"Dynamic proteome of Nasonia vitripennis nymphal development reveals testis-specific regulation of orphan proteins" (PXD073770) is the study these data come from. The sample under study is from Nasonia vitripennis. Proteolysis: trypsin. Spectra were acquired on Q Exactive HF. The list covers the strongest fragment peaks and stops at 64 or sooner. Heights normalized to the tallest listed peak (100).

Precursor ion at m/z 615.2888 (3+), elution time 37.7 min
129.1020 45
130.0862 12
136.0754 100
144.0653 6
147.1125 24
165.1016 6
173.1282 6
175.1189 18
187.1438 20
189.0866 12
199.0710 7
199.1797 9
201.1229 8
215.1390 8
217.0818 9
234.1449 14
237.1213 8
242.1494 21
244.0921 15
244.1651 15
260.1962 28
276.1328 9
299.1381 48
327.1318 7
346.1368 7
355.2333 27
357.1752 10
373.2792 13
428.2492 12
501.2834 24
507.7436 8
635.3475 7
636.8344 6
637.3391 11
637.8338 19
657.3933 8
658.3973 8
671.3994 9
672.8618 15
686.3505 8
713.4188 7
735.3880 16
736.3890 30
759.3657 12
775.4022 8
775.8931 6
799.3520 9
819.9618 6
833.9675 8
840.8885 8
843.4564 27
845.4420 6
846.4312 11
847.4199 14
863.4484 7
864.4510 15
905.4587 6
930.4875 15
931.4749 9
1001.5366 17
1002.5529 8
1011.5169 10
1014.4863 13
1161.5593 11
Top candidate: YYNELC(+57.02)ASPDQKDLK (confidence 0.99)
PTMs: carbamidomethylation on C6
Precursor error: -0.7 ppm
Cleavages seen: 8 of 14
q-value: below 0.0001
Organism: Nasonia vitripennis
Peak labels: y1-18 = 129.1020; y1-17 = 130.0862; immonium Y = 136.0754; y1 = 147.1125; y2 = 260.1962; a2 = 299.1381; b2 = 327.1318; internal-NEL = 357.1752; y13^2 = 759.3657; y14^2 = 840.8885; y7 = 843.4564; y8 = 930.4875; y9 = 1001.5366; y10 = 1161.5593